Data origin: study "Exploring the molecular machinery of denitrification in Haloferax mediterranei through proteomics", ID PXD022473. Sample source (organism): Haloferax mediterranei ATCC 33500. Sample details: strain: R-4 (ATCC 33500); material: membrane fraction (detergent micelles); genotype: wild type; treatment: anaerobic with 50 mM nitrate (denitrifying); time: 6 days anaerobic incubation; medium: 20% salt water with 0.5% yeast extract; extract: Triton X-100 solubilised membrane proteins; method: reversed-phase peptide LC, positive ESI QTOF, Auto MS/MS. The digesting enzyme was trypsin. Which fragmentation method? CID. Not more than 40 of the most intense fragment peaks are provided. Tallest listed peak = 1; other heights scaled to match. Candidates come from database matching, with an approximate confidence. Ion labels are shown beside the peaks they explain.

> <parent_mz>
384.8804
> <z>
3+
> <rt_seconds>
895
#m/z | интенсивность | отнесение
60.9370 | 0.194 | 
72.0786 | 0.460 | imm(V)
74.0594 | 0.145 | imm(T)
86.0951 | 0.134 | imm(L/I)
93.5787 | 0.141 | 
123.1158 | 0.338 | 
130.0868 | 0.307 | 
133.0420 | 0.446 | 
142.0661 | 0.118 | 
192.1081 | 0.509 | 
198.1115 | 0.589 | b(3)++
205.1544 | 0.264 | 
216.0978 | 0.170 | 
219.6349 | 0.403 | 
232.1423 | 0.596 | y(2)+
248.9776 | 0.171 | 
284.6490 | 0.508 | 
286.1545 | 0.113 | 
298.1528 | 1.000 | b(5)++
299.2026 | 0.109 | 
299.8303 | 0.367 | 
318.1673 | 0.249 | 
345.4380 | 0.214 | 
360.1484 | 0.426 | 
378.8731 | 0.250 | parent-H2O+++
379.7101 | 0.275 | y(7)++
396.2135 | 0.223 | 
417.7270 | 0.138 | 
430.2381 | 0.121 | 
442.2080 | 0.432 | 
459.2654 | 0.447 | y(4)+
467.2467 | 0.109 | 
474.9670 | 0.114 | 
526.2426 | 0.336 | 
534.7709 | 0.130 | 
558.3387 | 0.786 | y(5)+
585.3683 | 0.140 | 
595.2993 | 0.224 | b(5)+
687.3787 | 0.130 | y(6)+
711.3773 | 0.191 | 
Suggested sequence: RTHAEVNLGR (prob. 0.99)
Modifications: none | Formula: C47H81N19O15 | Error: +3.0 ppm | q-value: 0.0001 | From protein: Large ribosomal subunit protein eL18 (rpl18A, I3R8A5) | Protein positions: 39-48 | Organism: Haloferax mediterranei